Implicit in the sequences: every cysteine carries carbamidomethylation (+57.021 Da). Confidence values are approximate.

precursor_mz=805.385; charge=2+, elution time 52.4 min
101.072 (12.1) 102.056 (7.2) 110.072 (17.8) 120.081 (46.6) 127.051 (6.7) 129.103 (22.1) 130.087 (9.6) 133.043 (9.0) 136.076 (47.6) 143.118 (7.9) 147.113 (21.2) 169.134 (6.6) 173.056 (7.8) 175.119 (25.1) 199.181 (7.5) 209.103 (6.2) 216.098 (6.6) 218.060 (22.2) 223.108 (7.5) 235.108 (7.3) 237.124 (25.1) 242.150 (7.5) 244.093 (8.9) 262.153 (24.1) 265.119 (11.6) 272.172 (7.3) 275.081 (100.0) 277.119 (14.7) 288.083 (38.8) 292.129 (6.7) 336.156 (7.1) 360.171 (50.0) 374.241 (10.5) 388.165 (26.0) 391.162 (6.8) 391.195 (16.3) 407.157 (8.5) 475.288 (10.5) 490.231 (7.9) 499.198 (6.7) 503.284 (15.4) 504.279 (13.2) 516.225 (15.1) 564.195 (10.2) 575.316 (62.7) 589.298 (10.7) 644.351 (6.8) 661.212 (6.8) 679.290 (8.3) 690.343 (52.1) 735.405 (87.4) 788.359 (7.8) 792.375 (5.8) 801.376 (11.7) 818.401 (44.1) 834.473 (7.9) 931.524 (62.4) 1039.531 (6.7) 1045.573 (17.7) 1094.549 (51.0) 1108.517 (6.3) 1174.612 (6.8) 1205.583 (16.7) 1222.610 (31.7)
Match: CGGIQYLQN[Deamidated]AIESR
Assignment confidence: 99%
Other contenders: none close
PTMs: deamidation on N9
Cleavages seen: 12 of 13
Protein match: Unconventional myosin-VI (MYO6, Q9UM54)
Order taken from the database: C1-G2
Identified fragments:
| m/z | ion |
|---|---|
| 101.072 | Imm-Q |
| 102.056 | Imm-E |
| 133.043 | a1 |
| 136.076 | Imm-Y |
| 175.119 | y1 |
| 216.098 | internal QN[Deamidated]-CO |
| 218.060 | b2 |
| 242.150 | internal IQ |
| 244.093 | internal QN[Deamidated] |
| 262.153 | y2 |
| 275.081 | b3 |
| 292.129 | internal QY |
| 360.171 | a4 |
| 388.165 | b4 |
| 391.195 | y3 |
| 499.198 | b5-NH3 |
| 504.279 | y4 |
| 516.225 | b5 |
| 575.316 | y5 |
| 679.290 | b6 |
| 690.343 | y6 |
| 792.375 | b7 |
| 801.376 | y7-NH3 |
| 818.401 | y7 |
| 1094.549 | y9 |
| 1205.583 | y10-NH3 |
| 1222.610 | y10 |

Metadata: Source organism: Homo sapiens. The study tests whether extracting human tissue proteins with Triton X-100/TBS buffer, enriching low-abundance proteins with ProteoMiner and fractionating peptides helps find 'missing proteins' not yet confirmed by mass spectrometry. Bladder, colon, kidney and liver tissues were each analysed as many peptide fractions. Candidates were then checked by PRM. Conditions of this sample: material: kidney tissue; method: LC-MS/MS, Q Exactive HF. Cleavage enzyme: trypsin. Note that fragmentation was by HCD.